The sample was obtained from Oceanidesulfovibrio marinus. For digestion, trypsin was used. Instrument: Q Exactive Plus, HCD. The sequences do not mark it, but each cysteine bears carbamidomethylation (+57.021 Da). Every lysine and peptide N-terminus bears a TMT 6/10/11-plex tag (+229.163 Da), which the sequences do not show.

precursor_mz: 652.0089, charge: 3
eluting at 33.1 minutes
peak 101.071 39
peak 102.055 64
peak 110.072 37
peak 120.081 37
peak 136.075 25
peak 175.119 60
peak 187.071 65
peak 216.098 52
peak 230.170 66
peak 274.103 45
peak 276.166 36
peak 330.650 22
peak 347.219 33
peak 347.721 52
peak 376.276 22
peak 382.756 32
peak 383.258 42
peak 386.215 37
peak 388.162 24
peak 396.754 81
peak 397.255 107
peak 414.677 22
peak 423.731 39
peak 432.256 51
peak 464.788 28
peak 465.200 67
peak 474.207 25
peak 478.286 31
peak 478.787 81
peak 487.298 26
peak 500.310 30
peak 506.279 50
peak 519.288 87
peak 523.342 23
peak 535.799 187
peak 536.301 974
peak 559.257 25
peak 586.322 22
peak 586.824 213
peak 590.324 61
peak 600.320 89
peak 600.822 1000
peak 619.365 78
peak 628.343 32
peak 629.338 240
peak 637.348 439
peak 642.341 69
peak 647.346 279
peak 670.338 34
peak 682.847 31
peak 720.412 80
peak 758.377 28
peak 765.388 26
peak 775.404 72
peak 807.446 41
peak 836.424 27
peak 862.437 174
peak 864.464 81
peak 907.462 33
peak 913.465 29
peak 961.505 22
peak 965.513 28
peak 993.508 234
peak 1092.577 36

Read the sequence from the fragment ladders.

Taking the precursor at m/z 652.0089 with its charge of 3+, we get a neutral mass of 1953.005 Da.

We read the y series from the C-terminus, starting from water plus a proton (19.018):
y1 175.119: +156.101 = R
y2 276.166: +101.047 = T
y? 432.256: +156.090 = possibly R, or G + V (order not shown)
y? 519.288: +87.032 = S
y? 590.324: +71.036 = A
y? 647.346: +57.022 = G
y? 775.404: +128.058 = Q
y? 862.437: +87.033 = S
y? 961.505: +99.068 = V
Subtract the last y ion from the whole peptide (MH+): 992.51 = a gap that this step does not resolve

b ions, from the N-terminus, starting at a proton (1.007):
b2 506.279: +505.272 = possibly E + F, after taking off the terminal +229.16 (order not shown)
b3 619.365: +113.086 = L/I
b4 720.412: +101.047 = T
b5 807.446: +87.034 = S
b6 864.464: +57.018 = G
b7 993.508: +129.044 = E
b8 1092.577: +99.069 = V

Combined: [505.272]LTSGEVSQGAS[156.090]TR. These steps give only the mass of each gap. Leu and Ile weigh the same, so both are written L.

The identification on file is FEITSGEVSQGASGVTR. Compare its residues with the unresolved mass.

[+229.1629]-FE accounts for the 505.272 gap (calc. 505.274).
GV accounts for the 156.090 gap (calc. 156.090).
The peptide's calculated mass is 1953.001 Da.

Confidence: 0.99
What each peak is: y_1+ +R at 175.119, y_2+ +T at 276.166, y_4+ +GV at 432.256, y_5+ +S at 519.288, y_6+ +A at 590.324, y_7+ +G at 647.346, y_8+ +Q at 775.404, y_9+ +S at 862.437, y_10+ +V at 961.505, b_2+ +FE at 506.279, b_3+ +I at 619.365, b_4+ +T at 720.412, b_5+ +S at 807.446, b_6+ +G at 864.464, b_7+ +E at 993.508, b_8+ +V at 1092.577, y_7-H2O+ at 629.338, y_8-NH3+ at 758.377, a_2+ at 478.286, a_7+ at 965.513, int GAS at 216.098, int SGE at 274.103, immonium Q at 101.071, immonium E at 102.055, immonium F at 120.081, cleaved tag at 230.170